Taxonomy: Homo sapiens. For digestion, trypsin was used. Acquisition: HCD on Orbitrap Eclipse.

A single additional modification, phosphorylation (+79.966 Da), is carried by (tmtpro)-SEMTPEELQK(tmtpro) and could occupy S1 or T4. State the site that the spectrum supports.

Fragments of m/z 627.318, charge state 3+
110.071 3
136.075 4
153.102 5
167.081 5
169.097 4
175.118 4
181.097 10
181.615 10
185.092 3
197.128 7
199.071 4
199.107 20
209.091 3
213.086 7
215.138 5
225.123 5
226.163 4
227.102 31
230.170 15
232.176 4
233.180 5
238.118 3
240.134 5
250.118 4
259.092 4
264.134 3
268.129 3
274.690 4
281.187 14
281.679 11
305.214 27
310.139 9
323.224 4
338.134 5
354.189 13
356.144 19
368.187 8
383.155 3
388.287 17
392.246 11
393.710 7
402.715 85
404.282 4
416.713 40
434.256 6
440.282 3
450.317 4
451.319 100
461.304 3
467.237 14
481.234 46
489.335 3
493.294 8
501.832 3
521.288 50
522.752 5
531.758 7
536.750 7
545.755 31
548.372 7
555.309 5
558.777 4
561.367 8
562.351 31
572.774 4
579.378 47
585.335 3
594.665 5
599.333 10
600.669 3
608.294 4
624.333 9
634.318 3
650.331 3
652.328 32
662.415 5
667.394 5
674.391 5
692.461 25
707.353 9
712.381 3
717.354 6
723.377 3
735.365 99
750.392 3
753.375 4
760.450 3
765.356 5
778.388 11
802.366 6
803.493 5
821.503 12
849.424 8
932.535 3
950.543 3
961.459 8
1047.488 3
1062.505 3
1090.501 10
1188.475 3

For b1 at 392.246, b2 at 521.288 and b3 at 652.328, T4 gives a match and placement on S1 gives none. The modification resides on T4; written in full, (tmtpro)-SEMT(ph)PEELQK(tmtpro).

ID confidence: high, 99%
Peaks accounted for: internal PE-CO 199.107; internal PE-H2O 209.091; y1++ 226.163; internal PE 227.102; internal EE 259.092; y2-NH3++ 281.679; cleaved tag 305.214; internal PEE-H2O 338.134; internal PEE 356.144; b1 392.246; y1 451.319; a2 493.294; b2 521.288; y2-H2O 561.367; y2-NH3 562.351; y2 579.378; a3 624.333; b3-H2O 634.318; b3 652.328; y3 692.461; b4-H3PO4 735.365; y4-H2O 803.493; y4 821.503; y5-H2O 932.535; y5 950.543; b6-H3PO4 961.459; b7-H3PO4 1090.501; b7 1188.475